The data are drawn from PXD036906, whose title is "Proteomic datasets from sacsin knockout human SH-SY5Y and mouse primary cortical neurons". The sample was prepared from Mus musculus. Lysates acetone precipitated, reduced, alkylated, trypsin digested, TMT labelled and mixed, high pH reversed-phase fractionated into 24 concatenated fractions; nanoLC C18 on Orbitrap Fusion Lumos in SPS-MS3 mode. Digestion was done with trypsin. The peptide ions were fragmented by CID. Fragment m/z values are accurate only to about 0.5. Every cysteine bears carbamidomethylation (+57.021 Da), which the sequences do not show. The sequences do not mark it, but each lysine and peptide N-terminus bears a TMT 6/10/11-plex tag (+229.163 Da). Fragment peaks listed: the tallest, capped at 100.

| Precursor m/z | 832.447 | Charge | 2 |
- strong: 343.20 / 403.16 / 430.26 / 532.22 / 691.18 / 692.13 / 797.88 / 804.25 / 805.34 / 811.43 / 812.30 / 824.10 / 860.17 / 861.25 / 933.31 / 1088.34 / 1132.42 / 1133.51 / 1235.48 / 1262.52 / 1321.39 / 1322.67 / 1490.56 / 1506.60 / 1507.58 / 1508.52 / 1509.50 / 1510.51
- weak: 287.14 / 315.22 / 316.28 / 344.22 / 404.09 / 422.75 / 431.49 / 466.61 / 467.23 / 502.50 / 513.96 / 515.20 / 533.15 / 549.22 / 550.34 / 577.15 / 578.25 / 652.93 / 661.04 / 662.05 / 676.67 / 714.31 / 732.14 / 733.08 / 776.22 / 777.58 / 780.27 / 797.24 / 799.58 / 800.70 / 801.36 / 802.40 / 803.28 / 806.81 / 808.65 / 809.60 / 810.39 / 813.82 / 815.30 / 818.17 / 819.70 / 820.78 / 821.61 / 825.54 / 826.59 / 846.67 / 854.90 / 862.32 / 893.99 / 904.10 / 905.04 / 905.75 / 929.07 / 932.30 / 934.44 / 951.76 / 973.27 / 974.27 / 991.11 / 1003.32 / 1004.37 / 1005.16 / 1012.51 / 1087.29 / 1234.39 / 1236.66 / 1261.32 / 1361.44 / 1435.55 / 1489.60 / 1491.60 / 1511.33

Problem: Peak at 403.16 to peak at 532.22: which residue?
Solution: Gap: 129.06 | Match: glutamate (E) | Residue mass: 129.04

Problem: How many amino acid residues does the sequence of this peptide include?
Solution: It has 13 residues.

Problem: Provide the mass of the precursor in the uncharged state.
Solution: Applying (m/z − 1.00728) × 2 yields 1662.879 Da.

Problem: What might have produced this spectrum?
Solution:
* ISFNLGAAEEVER	very strong, 99%

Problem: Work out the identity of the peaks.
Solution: 343.20 is b1+, 403.16 is y3+, 532.22 is y4+, 533.15 is y4+ M+1, 549.22 is a3+, 577.15 is b3+, 691.18 is b4+, 732.14 is y6+, 776.22 is a5+, 804.25 is b5+, 805.34 is b5+ M+1, 824.10 is parent-NH3++, 860.17 is y8+, 861.25 is b6+, 862.32 is b6+ M+1, 932.30 is b7+, 973.27 is y9+, 1003.32 is b8+, 1087.29 is y10+, 1132.42 is b9+, 1234.39 is y11+, 1261.32 is b10+, 1321.39 is y12+, 1489.60 is b12+

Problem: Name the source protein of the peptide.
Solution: Phosphatase and actin regulator 1 (Phactr1, Q2M3X8), residues 77 to 89.

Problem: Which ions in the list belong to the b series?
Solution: b1, b3, b4, b5, b6, b7, b8, b9, b10 and b12.